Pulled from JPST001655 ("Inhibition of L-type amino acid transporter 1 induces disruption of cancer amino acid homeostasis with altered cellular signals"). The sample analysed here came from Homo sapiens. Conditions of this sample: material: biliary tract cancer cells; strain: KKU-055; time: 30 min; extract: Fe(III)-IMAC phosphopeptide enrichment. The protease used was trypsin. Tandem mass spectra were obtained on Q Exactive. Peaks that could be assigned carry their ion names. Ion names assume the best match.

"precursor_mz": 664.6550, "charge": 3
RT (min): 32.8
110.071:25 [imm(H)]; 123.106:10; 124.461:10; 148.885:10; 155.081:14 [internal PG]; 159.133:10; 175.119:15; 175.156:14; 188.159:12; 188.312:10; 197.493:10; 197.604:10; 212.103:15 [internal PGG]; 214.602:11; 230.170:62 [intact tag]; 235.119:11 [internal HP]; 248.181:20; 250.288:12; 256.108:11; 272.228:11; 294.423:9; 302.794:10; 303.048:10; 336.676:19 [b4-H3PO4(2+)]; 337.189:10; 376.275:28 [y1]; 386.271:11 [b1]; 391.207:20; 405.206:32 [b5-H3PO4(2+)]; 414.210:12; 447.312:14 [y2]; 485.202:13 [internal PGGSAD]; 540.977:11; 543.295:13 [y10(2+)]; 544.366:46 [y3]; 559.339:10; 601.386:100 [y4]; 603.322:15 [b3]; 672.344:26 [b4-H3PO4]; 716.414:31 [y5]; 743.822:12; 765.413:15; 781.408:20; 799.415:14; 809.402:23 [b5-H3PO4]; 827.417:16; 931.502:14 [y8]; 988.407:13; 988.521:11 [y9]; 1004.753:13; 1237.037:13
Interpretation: [TMT6plex]-RGC[Carbamidomethyl]S[Phospho]HPGGSADGPAK[TMT6plex]
Confidence in the match: almost certain, 99%
Mass error: -0.9 ppm | Intensity explained: 58% | Bonds covered: 10 of 14 | From protein: DNA repair protein complementing XP-C cells (XPC, Q01831) | Taxon: Homo sapiens